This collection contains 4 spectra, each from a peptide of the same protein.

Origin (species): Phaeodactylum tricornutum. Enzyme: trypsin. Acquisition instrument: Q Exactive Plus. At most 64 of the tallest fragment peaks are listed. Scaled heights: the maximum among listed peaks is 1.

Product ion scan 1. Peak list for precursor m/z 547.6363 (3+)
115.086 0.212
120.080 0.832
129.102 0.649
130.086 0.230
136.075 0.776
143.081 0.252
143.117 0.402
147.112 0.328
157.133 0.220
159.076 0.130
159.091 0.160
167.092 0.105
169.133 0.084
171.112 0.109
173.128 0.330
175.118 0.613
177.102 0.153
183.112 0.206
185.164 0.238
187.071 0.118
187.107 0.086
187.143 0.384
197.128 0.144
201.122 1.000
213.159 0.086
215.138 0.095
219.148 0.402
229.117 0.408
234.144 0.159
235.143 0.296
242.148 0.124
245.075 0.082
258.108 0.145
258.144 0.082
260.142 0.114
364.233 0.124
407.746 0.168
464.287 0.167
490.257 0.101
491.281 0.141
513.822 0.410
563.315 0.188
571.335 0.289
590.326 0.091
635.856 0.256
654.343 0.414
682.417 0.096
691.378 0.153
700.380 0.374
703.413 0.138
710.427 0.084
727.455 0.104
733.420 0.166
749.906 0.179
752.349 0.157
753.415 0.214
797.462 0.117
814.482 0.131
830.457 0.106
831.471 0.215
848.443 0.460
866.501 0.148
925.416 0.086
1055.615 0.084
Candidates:
1. AAVEEDVISPVTVRR (prob. 99%)
Annotation: 115.086 is a2, 143.081 is b2, 175.118 is y1, 242.148 is b3, 364.233 is y6²⁺, 407.746 is y7²⁺, 464.287 is y8²⁺, 513.822 is y9²⁺, 571.335 is y10²⁺, 635.856 is y11²⁺, 691.378 is y12-H2O²⁺, 700.380 is y12²⁺, 710.427 is y6-NH3, 727.455 is y6, 749.906 is y13²⁺, 797.462 is y7-NH3, 814.482 is y7

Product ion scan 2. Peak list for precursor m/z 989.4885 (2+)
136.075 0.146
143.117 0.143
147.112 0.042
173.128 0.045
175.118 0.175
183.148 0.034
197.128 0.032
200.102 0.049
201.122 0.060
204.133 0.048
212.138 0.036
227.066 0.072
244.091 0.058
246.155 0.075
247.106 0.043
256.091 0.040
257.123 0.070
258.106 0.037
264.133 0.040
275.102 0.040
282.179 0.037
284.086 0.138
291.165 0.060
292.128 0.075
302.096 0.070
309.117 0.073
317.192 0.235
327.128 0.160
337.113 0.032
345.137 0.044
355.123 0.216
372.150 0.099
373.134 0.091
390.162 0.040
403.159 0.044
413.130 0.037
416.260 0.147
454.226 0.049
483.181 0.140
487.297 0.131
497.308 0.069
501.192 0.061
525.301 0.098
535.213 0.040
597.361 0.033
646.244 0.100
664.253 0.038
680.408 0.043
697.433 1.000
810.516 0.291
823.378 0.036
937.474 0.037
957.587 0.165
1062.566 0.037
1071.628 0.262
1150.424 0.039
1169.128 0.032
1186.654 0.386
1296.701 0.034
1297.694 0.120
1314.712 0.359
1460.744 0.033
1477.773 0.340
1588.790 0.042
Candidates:
1. EDGAQYQDNFLPLAVAAR (prob. 99%)
Annotation: 136.075 is imm(Y), 175.118 is y1, 200.102 is internal AQ, 227.066 is b2-H2O, 244.091 is internal QD, 246.155 is y2, 257.123 is internal GAQ, 264.133 is internal QY-CO, 282.179 is internal PLA, 284.086 is b3-H2O, 292.128 is internal QY, 302.096 is b3, 317.192 is y3, 345.137 is a4, 355.123 is b4-H2O, 372.150 is internal DGAQ, 373.134 is b4, 416.260 is y4, 483.181 is b5-H2O, 487.297 is y5, 501.192 is b5, 535.213 is internal QYQD, 646.244 is b6-H2O, 664.253 is b6, 680.408 is y7-NH3, 697.433 is y7, 810.516 is y8, 957.587 is y9, 1071.628 is y10, 1186.654 is y11, 1296.701 is y12-H2O, 1297.694 is y12-NH3, 1314.712 is y12, 1460.744 is y13-NH3, 1477.773 is y13

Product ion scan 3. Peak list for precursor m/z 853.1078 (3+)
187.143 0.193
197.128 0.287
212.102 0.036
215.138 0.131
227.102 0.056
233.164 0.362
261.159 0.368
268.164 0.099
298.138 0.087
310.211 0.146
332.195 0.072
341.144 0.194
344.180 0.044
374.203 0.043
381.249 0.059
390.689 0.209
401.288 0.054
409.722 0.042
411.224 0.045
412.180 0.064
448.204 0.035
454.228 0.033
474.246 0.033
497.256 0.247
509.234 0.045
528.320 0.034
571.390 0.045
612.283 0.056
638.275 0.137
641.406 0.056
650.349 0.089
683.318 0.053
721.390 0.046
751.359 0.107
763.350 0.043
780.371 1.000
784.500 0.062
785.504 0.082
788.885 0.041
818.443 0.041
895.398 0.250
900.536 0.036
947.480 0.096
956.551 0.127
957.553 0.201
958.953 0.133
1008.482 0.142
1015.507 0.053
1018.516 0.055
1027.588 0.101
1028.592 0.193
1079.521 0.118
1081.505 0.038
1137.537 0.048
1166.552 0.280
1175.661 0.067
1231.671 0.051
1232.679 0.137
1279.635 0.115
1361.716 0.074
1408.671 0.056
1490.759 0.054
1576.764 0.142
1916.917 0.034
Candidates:
1. FLAPVLPENPAEISALDPADQGHR (prob. 99%)
Annotation: 197.128 is internal PV, 212.102 is internal NP, 227.102 is internal PE, 233.164 is a2, 261.159 is b2, 268.164 is internal APV, 298.138 is internal PAE, 310.211 is internal PVL, 332.195 is b3, 341.144 is internal PEN, 381.249 is internal LAPV, 390.689 is y7²⁺, 411.224 is internal PAEI, 412.180 is internal ENPA, 448.204 is y8²⁺, 454.228 is internal LPEN, 497.256 is y4, 509.234 is internal PENPA, 528.320 is b5, 612.283 is y5, 638.275 is internal PENPAE, 641.406 is b6, 650.349 is internal PVLPEN, 683.318 is y6, 763.350 is y7-NH3, 780.371 is y7, 788.885 is y15²⁺, 895.398 is y8, 958.953 is y18²⁺, 1008.482 is y9, 1015.507 is y19²⁺, 1079.521 is y10, 1166.552 is y11, 1279.635 is y12, 1408.671 is y13, 1576.764 is y15, 1916.917 is y18

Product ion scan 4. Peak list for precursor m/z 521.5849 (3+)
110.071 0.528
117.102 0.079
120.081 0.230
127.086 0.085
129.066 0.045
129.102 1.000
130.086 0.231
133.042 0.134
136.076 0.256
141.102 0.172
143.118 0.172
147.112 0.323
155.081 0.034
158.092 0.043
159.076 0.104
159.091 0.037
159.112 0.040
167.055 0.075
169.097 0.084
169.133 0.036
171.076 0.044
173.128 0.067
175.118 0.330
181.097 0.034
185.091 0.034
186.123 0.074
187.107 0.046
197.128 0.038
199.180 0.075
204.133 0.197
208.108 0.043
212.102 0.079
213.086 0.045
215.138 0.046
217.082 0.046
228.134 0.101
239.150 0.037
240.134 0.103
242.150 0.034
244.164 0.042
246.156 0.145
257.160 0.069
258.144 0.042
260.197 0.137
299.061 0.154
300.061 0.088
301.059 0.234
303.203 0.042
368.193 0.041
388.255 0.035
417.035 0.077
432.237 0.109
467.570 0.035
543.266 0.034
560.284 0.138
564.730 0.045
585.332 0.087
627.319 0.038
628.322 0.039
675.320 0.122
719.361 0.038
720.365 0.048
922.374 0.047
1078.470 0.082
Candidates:
1. VQKEGVSC[+57.0215]DQWAR (prob. 99%)
Annotation: 133.042 is imm(C(cam)), 158.092 is y1-NH3, 159.091 is imm(W), 175.118 is y1, 208.108 is y3-NH3²⁺, 228.134 is b2, 246.156 is y2, 432.237 is y3, 543.266 is y4-NH3, 560.284 is y4, 675.320 is y5, 922.374 is y7, 1078.470 is y9

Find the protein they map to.
NADH dehydrogenase [ubiquinone] iron-sulfur protein 4, mitochondrial (PHATRDRAFT_48767, B7G8A8).

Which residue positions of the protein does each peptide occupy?
AAVEEDVISPVTVRR (92-106), FLAPVLPENPAEISALDPADQGHR (124-147), EDGAQYQDNFLPLAVAAR (242-259), VQKEGVSCDQWAR (260-272).

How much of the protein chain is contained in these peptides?
They account for 70 of the protein's 314 residues (22%).